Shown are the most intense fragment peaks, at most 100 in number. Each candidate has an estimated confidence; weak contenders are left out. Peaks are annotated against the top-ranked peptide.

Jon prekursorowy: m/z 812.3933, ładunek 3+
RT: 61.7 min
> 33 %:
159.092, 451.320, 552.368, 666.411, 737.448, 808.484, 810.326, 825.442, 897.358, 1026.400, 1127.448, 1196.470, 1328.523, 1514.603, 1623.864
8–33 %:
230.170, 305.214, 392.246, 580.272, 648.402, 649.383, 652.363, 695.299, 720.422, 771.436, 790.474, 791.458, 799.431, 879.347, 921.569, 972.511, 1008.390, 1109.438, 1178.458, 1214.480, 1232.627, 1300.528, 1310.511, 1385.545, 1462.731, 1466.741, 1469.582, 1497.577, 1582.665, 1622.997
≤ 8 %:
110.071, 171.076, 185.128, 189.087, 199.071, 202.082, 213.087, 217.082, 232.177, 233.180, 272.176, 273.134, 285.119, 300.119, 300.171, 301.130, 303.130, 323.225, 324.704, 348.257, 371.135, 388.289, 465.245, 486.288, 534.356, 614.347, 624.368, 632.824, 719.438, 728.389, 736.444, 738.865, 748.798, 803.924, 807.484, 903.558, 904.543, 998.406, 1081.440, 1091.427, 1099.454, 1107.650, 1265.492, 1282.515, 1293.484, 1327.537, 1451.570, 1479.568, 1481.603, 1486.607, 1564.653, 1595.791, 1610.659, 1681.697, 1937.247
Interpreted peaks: 451.320: y1 +K[TMTpro]; 552.368: y2 +T; 666.411: y3 +N; 737.448: y4 +A; 808.484: y5 +A; 921.569: y6 +I; 1107.650: y7 +W; 465.245: b1 +[TMTpro]-C[Carbamidomethyl]; 580.272: b2 +D; 695.299: b3 +D; 810.326: b4 +D; 897.358: b5 +S; 1026.400: b6 +E; 1127.448: b7 +T; 1214.480: b8 +S; 1328.523: b9 +N; 1514.603: b10 +W; 534.356: y2-H2O; 648.402: y3-H2O; 649.383: y3-NH3; 324.704: y3-H2O^2+; 719.438: y4-H2O; 720.422: y4-NH3; 790.474: y5-H2O; 791.458: y5-NH3; 903.558: y6-H2O; 904.543: y6-NH3; 879.347: b5-H2O; 1008.390: b6-H2O; 1109.438: b7-H2O; 1196.470: b8-H2O; 1310.511: b9-H2O; 1497.577: b10-NH3; 1610.659: b11-NH3; 1681.697: b12-NH3; 998.406: a6; 1099.454: a7; 1300.528: a9; 1486.607: a10; 171.076: internal TS-H2O; 185.128: internal IA; 189.087: internal TS; 199.071: internal SE-H2O; 202.082: internal SN; 217.082: internal SE; 272.176: internal WI-CO; 273.134: internal NW-CO; 285.119: internal TSN-H2O; 300.171: internal WI; 301.130: internal NW; 303.130: internal TSN; 159.092: Imm-W; 305.214: cleaved tag
Match: [TMTpro]-C[Carbamidomethyl]DDDSETSNWIAANTK[TMTpro]
Posterior probability: 99%
Calculated monoisotopic mass: 2434.1568 Da
Share of listed intensity explained: 74%
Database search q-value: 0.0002
Protein: RBR-type E3 ubiquitin transferase (Arih1, A0A8I5ZSJ6)
Measured neutral mass: 2434.158 Da

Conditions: Derived from Rattus norvegicus. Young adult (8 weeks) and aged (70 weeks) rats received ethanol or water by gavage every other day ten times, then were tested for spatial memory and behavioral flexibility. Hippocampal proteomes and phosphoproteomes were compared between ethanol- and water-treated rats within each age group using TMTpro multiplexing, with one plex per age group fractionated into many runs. Protease for the digest: trypsin. Measured on Q Exactive HF.